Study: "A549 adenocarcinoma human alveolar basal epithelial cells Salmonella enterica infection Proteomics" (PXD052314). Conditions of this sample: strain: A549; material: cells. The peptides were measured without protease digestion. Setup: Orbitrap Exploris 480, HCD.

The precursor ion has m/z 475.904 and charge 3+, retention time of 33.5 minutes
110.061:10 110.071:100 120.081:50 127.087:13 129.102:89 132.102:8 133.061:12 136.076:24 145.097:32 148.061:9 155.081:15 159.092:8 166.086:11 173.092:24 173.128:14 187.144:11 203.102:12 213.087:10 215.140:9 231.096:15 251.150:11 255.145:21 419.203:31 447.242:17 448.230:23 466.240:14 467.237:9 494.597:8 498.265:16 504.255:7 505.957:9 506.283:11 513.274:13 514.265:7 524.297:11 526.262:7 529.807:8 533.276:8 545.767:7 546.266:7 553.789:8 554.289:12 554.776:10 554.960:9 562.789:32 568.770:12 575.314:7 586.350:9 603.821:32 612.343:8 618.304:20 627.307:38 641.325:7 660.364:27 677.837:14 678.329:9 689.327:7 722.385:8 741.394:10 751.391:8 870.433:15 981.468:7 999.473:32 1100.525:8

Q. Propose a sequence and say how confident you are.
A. ATEEAERIGVDHV - 99%

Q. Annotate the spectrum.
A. 110.071 -> immonium H, 145.097 -> a2, 155.081 -> b2-H2O, 173.092 -> b2, 255.145 -> y2, 498.265 -> y9^2+, 526.262 -> y5, 553.789 -> y10-H2O^2+, 562.789 -> y10^2+, 618.304 -> y11-H2O^2+, 627.307 -> y11^2+, 677.837 -> y12^2+

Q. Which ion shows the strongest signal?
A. What appears at m/z 110.071 is immonium H, namely the immonium ion of histidine.

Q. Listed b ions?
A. b2.

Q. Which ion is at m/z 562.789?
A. The peak at m/z 562.789 is the ion y10^2+, which here means the last 10 residues (EAERIGVDHV), charge 2+.

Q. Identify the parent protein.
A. COP9 signalosome complex subunit 6 (COPS6, Q7L5N1, Homo sapiens), residues 191 to 203.